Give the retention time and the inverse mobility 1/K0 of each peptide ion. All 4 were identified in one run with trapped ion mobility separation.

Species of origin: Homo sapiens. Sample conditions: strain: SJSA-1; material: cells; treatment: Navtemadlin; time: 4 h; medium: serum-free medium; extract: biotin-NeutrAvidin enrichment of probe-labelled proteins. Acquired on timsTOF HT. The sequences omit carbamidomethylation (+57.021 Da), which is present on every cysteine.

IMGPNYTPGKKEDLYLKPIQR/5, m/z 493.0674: 9.5 min, 1/K0 0.883
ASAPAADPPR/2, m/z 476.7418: 3.5 min, 1/K0 0.855
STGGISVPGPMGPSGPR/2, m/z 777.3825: 9.6 min, 1/K0 1.032
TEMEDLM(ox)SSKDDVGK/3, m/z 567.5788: 6.3 min, 1/K0 0.900